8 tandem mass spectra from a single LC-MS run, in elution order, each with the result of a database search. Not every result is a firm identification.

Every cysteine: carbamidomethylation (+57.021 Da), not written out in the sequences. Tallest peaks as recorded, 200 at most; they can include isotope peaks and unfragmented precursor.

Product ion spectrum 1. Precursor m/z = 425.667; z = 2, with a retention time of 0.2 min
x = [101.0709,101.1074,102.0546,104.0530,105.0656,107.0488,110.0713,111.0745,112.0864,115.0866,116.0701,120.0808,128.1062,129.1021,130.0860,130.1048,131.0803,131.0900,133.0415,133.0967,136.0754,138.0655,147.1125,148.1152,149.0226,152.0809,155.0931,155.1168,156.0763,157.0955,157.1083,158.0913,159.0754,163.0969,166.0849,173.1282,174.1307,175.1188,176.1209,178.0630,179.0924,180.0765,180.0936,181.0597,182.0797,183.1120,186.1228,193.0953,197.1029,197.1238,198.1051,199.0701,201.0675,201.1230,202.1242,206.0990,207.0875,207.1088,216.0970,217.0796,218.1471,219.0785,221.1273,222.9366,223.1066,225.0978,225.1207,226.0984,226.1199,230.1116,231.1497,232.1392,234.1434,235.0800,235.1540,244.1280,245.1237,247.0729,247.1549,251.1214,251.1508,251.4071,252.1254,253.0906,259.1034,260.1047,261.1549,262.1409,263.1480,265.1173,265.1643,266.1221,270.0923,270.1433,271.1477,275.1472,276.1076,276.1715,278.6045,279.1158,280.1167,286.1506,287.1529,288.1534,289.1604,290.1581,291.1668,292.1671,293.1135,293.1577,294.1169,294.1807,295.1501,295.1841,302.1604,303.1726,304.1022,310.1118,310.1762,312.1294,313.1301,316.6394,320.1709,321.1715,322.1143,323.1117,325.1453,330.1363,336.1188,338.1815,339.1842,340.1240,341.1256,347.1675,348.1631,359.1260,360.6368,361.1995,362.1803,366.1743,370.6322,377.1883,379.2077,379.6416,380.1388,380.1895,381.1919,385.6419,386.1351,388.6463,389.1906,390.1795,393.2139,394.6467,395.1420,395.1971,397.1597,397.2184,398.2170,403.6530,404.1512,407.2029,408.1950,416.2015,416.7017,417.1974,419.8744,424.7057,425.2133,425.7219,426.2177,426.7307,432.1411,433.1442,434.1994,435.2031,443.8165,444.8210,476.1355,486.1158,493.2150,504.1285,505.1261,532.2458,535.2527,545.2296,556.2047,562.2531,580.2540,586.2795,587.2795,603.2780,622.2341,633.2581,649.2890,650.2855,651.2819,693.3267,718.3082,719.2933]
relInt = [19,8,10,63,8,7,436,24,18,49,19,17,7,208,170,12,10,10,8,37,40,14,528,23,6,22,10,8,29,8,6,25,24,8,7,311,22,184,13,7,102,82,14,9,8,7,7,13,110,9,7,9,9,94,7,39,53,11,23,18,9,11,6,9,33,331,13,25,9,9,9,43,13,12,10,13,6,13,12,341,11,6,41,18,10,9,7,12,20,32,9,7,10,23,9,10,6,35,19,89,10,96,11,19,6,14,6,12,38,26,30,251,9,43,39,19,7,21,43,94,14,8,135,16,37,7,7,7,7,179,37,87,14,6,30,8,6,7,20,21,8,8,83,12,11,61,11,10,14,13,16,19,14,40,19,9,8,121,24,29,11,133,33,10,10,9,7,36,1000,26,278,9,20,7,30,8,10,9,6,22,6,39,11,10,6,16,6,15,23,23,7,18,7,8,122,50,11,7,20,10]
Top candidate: unassigned
Precursor neutral mass: 849.319 Da

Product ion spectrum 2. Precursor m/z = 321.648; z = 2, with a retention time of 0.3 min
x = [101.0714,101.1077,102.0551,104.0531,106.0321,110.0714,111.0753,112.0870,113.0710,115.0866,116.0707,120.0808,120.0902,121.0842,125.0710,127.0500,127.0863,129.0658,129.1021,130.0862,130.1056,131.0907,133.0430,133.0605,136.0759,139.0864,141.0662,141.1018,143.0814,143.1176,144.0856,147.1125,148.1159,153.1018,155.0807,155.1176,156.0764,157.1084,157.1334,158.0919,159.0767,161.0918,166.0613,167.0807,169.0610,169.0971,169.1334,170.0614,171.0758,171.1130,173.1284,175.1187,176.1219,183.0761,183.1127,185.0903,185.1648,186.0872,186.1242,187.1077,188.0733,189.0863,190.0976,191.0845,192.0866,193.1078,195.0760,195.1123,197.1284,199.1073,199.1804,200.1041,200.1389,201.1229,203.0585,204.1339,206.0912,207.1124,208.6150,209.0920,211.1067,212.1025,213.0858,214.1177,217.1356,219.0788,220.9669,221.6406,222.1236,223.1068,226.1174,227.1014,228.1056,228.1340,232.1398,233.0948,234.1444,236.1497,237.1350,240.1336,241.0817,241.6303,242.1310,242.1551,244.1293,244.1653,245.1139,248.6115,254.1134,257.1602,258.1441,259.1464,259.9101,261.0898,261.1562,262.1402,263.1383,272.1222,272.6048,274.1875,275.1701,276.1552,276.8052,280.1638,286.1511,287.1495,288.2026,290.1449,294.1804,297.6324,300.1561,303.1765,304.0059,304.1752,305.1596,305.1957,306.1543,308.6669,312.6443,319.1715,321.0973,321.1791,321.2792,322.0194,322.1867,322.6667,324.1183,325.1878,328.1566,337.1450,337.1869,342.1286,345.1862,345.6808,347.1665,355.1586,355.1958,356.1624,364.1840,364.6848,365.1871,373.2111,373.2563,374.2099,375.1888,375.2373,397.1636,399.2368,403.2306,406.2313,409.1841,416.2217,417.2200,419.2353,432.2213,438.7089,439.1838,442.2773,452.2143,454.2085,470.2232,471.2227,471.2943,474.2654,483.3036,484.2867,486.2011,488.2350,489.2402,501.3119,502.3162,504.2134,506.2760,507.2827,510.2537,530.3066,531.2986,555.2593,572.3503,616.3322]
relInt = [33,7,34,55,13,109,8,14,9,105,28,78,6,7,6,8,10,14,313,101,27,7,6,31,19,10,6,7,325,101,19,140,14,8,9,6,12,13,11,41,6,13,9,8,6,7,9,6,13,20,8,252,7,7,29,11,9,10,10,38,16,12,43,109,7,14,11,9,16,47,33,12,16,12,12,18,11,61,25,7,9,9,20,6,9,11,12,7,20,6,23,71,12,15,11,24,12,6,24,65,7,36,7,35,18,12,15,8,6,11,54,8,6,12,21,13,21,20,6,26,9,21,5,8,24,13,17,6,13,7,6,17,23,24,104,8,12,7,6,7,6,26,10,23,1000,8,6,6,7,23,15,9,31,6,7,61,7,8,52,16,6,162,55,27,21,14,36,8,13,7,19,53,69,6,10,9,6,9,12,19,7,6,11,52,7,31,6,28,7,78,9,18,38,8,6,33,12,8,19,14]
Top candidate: unidentified
Precursor neutral mass: 641.281 Da

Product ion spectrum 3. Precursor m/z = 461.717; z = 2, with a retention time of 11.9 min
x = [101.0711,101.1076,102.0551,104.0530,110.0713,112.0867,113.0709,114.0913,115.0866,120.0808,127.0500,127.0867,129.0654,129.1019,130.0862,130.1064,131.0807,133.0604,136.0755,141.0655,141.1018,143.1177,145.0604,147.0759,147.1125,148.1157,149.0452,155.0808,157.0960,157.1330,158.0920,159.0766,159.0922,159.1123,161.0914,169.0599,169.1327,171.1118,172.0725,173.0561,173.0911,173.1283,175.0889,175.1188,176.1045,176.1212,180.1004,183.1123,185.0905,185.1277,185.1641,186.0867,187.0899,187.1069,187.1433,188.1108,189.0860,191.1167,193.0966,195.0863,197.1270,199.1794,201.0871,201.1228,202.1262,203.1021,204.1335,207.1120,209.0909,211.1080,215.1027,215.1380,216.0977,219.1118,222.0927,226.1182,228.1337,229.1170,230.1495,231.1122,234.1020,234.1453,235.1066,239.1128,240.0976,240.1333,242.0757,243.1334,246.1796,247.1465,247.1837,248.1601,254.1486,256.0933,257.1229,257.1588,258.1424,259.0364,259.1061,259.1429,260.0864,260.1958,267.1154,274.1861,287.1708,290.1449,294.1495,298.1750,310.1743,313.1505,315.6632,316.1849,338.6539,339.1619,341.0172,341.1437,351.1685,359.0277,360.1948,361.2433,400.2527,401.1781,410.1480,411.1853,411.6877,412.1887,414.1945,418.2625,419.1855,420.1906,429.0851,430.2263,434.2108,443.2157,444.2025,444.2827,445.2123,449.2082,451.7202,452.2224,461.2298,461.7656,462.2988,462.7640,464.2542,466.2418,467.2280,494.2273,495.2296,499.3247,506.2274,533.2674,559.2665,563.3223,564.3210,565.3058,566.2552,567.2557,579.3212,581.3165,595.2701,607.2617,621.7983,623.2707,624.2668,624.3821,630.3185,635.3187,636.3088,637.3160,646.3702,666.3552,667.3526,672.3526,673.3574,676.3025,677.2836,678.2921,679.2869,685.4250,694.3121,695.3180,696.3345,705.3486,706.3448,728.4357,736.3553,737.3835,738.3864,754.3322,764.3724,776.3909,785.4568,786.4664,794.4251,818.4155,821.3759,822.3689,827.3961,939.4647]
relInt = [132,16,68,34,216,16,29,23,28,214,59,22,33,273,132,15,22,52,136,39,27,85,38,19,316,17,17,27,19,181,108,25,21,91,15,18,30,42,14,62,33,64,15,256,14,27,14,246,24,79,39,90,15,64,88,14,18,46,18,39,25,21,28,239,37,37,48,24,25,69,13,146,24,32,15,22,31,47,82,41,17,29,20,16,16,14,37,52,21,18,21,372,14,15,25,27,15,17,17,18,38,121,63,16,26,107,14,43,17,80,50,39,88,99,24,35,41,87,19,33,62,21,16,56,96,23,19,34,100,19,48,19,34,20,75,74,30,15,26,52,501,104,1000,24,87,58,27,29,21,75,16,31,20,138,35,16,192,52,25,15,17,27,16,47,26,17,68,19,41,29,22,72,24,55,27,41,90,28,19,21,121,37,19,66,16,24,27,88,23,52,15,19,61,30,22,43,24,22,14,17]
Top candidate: EVQFEDR, 0.80
Precursor neutral mass: 921.419 Da
Fragment ions:
101.0711,Imm-Q
102.0551,a1
112.0867,Imm-R-NH3
120.0808,Imm-F
158.0920,y1-NH3
175.1188,y1
176.1212,y1 iso1
201.1228,a2
202.1262,a2 iso1
211.1080,b2-H2O
229.1170,b2
290.1449,y2
338.6539,y5-H2O 2+
339.1619,b3-H2O
401.1781,y3-H2O
419.1855,y3
420.1906,y3 iso1
566.2552,y4
567.2557,y4 iso1
676.3025,y5-H2O
677.2836,y5-NH3
678.2921,y5-NH3 iso1
694.3121,y5
695.3180,y5 iso1

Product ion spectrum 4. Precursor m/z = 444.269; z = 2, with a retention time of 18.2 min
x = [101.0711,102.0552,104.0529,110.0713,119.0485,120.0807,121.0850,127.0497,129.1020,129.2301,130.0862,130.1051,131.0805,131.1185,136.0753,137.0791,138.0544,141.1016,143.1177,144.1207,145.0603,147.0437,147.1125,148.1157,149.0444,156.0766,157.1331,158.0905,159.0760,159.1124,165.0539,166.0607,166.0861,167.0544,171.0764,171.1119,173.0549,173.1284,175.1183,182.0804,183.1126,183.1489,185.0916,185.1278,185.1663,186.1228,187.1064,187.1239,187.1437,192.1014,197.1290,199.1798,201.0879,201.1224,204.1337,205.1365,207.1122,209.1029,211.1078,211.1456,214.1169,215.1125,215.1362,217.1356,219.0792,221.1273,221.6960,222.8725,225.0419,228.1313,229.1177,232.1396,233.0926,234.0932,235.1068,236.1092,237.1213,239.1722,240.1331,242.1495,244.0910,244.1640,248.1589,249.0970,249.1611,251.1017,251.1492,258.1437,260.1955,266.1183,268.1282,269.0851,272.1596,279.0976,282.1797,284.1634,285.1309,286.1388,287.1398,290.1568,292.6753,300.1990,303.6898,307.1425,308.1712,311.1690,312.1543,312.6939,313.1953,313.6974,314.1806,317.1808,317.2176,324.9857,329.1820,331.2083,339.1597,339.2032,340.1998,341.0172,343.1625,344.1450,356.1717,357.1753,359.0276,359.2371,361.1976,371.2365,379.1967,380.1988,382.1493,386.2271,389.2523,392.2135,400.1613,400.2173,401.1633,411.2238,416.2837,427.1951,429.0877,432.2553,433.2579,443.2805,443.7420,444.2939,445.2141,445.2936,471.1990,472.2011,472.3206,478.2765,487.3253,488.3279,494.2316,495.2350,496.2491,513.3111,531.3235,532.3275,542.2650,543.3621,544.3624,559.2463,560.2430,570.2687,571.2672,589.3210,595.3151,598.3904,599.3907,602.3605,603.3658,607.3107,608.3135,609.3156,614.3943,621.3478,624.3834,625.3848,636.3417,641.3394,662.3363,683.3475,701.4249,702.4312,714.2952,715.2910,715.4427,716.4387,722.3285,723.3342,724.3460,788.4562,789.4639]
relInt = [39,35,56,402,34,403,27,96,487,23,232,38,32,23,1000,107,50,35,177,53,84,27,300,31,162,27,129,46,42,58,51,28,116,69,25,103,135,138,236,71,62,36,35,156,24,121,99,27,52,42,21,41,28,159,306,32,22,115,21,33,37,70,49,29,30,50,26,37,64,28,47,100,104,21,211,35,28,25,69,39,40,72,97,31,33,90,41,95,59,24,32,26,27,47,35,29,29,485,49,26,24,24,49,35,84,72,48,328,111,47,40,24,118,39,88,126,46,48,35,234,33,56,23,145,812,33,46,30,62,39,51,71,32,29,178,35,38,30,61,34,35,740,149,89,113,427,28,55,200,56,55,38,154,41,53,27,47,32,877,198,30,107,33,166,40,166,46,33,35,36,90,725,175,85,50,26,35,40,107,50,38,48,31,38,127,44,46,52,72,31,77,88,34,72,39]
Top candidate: VSSAAILAR, 0.65
Precursor neutral mass: 886.523 Da
Fragment ions:
158.0905,y1-NH3
159.1124,a2
175.1183,y1
187.1064,b2
359.2371,y3
472.3206,y4
543.3621,y5
544.3624,y5 iso1
614.3943,y6
701.4249,y7
702.4312,y7 iso1
788.4562,y8
789.4639,y8 iso1
Probably mixed in: DFHAVIGK (2+), giving y1 147.1125, y2 204.1337, y3 317.2176, b3 400.1613, y4 416.2837, b4 471.1990, b6 683.3475

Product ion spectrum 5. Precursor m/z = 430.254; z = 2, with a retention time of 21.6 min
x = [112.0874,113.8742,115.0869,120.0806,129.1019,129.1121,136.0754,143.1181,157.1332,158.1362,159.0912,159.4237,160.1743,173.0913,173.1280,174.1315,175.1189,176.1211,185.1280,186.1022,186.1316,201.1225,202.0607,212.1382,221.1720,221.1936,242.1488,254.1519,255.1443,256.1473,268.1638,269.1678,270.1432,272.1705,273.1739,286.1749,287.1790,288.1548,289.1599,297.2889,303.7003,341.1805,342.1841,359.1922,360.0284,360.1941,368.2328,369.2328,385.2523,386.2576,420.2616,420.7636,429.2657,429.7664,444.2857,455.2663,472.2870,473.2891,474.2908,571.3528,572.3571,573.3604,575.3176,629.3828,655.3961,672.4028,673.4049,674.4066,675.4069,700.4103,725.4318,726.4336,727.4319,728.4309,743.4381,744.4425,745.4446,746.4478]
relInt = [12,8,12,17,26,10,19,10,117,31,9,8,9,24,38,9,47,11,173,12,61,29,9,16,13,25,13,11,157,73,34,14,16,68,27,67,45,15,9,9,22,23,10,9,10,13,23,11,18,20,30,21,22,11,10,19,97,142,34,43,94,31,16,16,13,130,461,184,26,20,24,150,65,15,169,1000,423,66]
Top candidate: no peptide assigned
Precursor neutral mass: 858.493 Da

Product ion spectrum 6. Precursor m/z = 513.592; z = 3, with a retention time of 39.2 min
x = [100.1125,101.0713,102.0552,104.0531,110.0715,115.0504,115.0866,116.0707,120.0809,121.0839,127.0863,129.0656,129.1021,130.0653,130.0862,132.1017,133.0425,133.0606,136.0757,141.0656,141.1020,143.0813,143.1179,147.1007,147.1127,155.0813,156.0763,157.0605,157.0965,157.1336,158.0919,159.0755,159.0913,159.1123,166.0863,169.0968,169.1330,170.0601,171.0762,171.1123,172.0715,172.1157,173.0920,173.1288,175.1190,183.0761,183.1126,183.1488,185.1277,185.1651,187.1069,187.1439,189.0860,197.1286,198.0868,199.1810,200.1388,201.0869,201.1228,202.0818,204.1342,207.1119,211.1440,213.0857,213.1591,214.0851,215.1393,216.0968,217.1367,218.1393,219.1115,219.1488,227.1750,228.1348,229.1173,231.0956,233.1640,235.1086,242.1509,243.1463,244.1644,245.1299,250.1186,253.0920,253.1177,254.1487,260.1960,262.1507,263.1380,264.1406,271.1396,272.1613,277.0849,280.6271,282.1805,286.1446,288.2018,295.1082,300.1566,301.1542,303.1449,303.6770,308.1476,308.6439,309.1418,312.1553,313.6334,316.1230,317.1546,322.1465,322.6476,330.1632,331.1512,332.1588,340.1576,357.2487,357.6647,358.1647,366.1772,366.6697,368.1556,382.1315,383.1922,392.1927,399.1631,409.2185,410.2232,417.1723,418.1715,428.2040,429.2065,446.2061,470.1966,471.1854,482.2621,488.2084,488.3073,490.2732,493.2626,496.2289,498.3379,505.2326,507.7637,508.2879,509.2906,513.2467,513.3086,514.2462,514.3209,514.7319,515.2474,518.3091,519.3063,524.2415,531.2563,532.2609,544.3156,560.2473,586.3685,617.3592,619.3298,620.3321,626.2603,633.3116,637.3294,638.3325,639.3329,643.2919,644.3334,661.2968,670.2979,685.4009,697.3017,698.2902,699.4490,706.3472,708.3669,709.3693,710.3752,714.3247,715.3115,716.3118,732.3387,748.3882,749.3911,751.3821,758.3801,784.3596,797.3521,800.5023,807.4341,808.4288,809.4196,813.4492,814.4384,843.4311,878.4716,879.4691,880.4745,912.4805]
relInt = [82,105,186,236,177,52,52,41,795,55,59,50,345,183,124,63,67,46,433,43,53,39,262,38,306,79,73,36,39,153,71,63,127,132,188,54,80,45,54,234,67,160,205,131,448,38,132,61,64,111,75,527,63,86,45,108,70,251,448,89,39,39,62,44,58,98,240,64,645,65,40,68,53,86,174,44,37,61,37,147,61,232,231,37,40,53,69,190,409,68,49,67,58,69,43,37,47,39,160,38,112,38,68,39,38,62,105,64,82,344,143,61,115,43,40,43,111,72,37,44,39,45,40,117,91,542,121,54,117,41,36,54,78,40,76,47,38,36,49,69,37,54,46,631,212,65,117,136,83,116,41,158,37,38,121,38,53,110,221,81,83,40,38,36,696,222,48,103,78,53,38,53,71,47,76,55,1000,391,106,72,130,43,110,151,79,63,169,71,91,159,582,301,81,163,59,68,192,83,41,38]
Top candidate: unassigned
Precursor neutral mass: 1537.754 Da

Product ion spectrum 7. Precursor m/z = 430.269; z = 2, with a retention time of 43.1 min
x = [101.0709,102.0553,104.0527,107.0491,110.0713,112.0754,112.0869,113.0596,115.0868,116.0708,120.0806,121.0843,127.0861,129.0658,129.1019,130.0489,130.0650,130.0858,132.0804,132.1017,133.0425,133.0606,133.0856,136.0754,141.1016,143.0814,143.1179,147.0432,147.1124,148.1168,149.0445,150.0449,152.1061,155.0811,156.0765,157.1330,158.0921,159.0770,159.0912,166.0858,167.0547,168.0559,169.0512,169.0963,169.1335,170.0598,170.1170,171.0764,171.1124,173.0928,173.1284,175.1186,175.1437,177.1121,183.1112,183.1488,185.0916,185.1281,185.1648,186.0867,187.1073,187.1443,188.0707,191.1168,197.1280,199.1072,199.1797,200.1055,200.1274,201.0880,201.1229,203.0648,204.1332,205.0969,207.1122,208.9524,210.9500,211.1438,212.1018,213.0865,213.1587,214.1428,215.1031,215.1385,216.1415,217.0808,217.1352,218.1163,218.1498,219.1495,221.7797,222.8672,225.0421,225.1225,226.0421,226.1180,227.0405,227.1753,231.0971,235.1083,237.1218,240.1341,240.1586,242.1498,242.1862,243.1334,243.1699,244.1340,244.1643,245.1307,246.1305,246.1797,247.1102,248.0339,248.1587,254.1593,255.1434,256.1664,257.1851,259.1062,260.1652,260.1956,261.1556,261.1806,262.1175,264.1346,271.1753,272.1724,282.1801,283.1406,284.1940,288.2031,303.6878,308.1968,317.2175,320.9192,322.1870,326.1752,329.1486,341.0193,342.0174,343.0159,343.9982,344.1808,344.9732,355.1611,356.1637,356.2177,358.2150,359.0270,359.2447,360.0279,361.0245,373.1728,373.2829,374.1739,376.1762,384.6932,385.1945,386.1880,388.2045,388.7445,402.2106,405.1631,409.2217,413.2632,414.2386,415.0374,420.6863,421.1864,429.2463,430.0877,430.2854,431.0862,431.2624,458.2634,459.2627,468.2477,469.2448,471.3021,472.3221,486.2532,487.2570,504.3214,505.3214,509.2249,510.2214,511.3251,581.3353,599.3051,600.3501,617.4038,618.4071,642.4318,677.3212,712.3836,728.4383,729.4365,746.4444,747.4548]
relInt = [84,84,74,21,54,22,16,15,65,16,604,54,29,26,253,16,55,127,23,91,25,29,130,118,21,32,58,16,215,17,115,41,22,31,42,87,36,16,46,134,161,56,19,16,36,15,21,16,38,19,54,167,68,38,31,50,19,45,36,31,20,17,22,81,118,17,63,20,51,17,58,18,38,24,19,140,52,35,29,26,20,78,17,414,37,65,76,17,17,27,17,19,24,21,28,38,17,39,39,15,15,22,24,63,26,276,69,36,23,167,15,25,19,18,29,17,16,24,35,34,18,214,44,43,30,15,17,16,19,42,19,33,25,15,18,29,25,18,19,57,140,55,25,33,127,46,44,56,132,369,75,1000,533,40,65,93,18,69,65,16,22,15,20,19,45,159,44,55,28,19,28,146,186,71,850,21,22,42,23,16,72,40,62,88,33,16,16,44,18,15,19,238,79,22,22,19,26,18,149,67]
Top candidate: LEIMILK, 0.95
Organism: Arabidopsis thaliana
Precursor neutral mass: 858.523 Da
Fragment ions:
102.0553,Imm-E
104.0527,Imm-M
129.1019,y1-H2O
130.0858,y1-NH3
147.1124,y1
148.1168,y1 iso1
215.1385,a2
216.1415,a2 iso1
225.1225,b2-H2O
242.1862,y2-H2O
243.1334,b2
243.1699,y2-NH3
244.1340,b2 iso1
260.1956,y2
356.1637,int EIM-H2O
356.2177,b3
358.2150,int IMI
373.2829,y3
374.1739,int EIM
459.2627,a4
469.2448,b4-H2O
471.3021,int IMIL
487.2570,b4
504.3214,y4
505.3214,y4 iso1
617.4038,y5
618.4071,y5 iso1
728.4383,y6-H2O
729.4365,y6-H2O iso1
746.4444,y6

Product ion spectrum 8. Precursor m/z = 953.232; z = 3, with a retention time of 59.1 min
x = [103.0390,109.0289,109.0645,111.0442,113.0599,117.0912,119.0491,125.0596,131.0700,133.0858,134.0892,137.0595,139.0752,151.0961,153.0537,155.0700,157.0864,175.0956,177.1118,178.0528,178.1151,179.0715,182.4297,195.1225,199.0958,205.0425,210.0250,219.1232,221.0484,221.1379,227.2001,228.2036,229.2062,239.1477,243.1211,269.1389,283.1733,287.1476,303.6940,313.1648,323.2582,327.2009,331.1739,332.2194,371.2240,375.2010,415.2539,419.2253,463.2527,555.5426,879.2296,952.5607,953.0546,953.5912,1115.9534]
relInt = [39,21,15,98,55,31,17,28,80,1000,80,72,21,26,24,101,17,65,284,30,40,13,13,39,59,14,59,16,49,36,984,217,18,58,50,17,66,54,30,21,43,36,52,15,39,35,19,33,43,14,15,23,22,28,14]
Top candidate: unassigned
Precursor neutral mass: 2856.674 Da

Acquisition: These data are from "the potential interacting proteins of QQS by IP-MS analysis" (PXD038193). The analysed material came from Arabidopsis thaliana. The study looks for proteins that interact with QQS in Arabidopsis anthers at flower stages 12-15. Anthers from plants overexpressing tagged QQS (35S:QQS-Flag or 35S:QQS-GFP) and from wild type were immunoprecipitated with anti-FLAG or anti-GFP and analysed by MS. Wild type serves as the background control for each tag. Protease for the digest: trypsin. Instrument = LTQ; fragmentation = HCD.